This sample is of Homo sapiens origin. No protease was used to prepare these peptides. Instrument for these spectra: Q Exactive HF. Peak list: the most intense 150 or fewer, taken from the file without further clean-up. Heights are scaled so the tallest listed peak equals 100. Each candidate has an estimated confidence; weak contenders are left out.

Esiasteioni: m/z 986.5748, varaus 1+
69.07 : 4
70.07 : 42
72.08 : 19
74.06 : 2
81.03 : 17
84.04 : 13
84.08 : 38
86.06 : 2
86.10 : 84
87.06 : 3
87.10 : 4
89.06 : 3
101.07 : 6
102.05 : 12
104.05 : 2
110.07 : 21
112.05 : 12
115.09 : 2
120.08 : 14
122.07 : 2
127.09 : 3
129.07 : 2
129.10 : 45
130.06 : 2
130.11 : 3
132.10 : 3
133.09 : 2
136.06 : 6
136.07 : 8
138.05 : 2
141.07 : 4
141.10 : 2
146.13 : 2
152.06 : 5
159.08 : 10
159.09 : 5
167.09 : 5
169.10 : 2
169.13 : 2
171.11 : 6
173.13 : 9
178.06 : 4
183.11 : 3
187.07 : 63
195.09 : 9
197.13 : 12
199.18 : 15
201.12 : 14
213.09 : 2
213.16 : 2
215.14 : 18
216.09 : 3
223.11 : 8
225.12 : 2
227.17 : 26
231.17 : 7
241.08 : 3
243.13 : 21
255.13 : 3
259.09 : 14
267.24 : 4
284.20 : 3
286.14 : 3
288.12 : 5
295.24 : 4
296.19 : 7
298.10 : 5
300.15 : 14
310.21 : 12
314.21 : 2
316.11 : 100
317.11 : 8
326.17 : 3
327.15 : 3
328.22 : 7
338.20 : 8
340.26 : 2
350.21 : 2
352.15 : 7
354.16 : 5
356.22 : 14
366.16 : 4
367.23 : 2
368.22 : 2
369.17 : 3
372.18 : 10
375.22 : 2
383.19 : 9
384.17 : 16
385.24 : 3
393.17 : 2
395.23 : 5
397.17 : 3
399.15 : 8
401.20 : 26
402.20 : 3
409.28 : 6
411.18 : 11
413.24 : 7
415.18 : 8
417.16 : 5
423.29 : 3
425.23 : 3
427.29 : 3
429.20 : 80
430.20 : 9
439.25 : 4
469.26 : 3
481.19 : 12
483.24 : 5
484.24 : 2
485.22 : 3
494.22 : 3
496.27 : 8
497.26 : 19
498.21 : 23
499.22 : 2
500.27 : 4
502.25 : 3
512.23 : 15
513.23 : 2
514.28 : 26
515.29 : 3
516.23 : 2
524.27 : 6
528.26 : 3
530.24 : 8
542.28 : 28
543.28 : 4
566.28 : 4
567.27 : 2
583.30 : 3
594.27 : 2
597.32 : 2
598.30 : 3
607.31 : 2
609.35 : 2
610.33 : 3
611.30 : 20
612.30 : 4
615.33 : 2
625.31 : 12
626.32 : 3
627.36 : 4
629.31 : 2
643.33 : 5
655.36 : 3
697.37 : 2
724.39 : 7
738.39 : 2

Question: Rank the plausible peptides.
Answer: GEEILITVL (almost certain, 98%)

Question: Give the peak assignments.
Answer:
72.08,imm(V)
74.06,imm(T)
84.04,imm(E-H2O)
86.10,imm(L/I)
87.10,imm(L/I) iso1
102.05,imm(E)
132.10,y1
159.08,a2
187.07,b2
213.16,y2-H2O
231.17,y2
288.12,a3
310.21,internal-LIT-H2O
314.21,y3-H2O
316.11,b3
317.11,b3 iso1
328.22,internal-LIT
338.20,internal-EIL-H2O
340.26,internal-ILI
354.16,internal-EEI-H2O
356.22,internal-EIL
372.18,internal-EEI
401.20,a4
402.20,a4 iso1
411.18,b4-H2O
427.29,y4-H2O
429.20,b4
430.20,b4 iso1
514.28,a5
515.29,a5 iso1
524.27,b5-H2O
542.28,b5
543.28,b5 iso1
627.36,a6
655.36,b6

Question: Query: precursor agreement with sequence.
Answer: Theory gives m/z 986.5768; the error is then -2.1 ppm.